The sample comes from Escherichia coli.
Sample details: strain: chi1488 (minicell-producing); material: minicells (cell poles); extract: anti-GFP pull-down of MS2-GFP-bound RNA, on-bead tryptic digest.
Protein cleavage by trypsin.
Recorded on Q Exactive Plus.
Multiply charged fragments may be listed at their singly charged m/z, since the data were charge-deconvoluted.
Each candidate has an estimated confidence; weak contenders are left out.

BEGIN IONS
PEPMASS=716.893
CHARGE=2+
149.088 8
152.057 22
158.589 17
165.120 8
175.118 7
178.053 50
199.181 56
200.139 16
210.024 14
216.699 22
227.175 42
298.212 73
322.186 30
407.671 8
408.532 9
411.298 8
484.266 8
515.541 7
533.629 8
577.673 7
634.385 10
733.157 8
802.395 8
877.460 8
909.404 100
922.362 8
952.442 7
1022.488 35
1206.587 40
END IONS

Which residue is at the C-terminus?
Arginine, i.e. R.

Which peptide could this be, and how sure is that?
1) LIALLSQEGADFR (0.99)

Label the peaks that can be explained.
y1 175.118, a2 199.181, b2 227.175, b3 298.212, y2 322.186, b4 411.298, y8 909.404, y9 1022.488

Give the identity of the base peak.
At m/z 909.404 the ion is y8, which denotes the last 8 residues (SQEGADFR), charge 1+.

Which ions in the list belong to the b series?
b2, b3 and b4.